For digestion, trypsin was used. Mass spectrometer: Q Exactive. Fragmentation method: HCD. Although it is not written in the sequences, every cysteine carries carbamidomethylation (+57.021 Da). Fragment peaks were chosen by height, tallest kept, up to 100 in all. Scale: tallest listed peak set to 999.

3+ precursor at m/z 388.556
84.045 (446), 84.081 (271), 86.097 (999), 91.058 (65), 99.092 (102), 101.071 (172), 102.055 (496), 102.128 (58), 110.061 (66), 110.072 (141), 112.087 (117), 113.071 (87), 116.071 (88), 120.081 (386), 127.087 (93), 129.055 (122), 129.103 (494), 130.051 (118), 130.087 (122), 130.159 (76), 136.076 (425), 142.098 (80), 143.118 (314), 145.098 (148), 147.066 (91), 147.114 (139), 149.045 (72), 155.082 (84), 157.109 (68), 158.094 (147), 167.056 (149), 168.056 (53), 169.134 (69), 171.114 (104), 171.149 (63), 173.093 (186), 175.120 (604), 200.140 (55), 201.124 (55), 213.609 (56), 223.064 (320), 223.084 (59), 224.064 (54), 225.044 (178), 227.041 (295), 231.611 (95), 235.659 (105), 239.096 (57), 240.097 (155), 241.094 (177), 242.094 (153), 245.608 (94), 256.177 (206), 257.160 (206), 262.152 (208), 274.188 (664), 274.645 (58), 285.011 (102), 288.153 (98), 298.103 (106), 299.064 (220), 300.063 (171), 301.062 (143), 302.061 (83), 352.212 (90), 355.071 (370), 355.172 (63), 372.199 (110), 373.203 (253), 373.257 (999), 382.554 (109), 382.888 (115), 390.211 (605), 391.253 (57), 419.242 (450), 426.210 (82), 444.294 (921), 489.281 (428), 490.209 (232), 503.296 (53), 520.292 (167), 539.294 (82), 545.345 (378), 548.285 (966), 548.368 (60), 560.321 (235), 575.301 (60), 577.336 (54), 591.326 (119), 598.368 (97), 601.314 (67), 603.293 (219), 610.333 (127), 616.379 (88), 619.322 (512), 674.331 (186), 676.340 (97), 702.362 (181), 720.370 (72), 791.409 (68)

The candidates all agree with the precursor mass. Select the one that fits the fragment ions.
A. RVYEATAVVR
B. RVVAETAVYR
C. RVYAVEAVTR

A. The number of matched b and y ions is 13 for A, 2 for B and 3 for C.

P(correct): 99%
Labelled peaks: 84.05 -> Imm-E-H2O; 102.06 -> Imm-E; 112.09 -> Imm-R-NH3; 136.08 -> Imm-Y; 157.11 -> y1-H2O; 158.09 -> y1-NH3; 175.12 -> y1; 256.18 -> b2; 257.16 -> y2-NH3; 274.19 -> y2; 274.65 -> b4^2+; 373.26 -> y3; 382.55 -> parent-H2O^3+; 382.89 -> parent-H2O^3+ isotope; 419.24 -> b3; 444.29 -> y4; 520.29 -> a4; 545.35 -> y5; 548.29 -> b4; 591.33 -> a5; 598.37 -> y6-H2O; 601.31 -> b5-H2O; 616.38 -> y6; 619.32 -> b5; 702.36 -> b6-H2O; 720.37 -> b6; 791.41 -> b7